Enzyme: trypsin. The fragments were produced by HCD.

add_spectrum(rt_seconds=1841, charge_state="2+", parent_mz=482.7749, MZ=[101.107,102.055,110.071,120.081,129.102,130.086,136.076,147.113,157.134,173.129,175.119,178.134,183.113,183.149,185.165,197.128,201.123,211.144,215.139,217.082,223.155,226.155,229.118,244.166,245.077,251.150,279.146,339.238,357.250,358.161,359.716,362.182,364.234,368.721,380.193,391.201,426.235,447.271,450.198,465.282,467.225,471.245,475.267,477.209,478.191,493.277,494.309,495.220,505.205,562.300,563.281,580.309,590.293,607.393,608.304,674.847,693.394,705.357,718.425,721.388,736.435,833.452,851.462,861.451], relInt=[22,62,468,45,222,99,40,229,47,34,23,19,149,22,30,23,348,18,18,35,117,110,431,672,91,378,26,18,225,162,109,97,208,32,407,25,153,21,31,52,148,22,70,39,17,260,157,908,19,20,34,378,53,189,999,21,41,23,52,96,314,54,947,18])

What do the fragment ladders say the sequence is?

For the precursor at m/z 482.7749 in charge state 2+, the neutral mass is 963.535 Da.

y ladder, read from the C-terminal end, beginning with water plus a proton (19.018):
y1 147.113: +128.095 = K
y2 244.166: +97.053 = P
y3 357.250: +113.084 = L/I
y4 494.309: +137.059 = H
y5 607.393: +113.084 = L/I
y6 736.435: +129.042 = E
y7 851.462: +115.027 = D
Whole peptide (MH+) minus the last y ion: 113.08 = L/I

b series, reading in from the N-terminus, initial value a proton (1.007):
b2 229.118: +228.111 = a gap that fits D + L/I, or E + V, or M + P (order open)
b3 358.161: +129.043 = E
b4 471.245: +113.084 = L/I
b5 608.304: +137.059 = H
b6 721.388: +113.084 = L/I
MH+ - H2O - last b ion: 225.14 = a gap that fits K + P (order open)

Calculated mass 963.539 Da; matched peptide IDELHLPK. The steps do not tell L from I, so the letters chosen there are not shown by the ladders.

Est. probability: 0.99
Ion assignments: imm. K 101.11, imm. E 102.06, imm. H 110.07, y1-18 129.10, y1-17 130.09, y1 147.11, int(LP-28) 183.15, a2 201.12, int(LP) 211.14, int(DE-28) 217.08, int(LH-28) 223.16, y2-18 226.16, b2 229.12, y2 244.17, int(DE) 245.08, int(LH) 251.15, y3-18 339.24, y3 357.25, b3 358.16, y6-18^2+ 359.72, int(ELH-18) 362.18, int(LHL) 364.23, y6^2+ 368.72, int(ELH) 380.19, y7^2+ 426.24, b4 471.25, int(ELHL) 493.28, y4 494.31, int(DELH) 495.22, a5 580.31, b5-18 590.29, y5 607.39, b5 608.30, a6 693.39, y6-18 718.43, b6 721.39, y6 736.44, y7-18 833.45, y7 851.46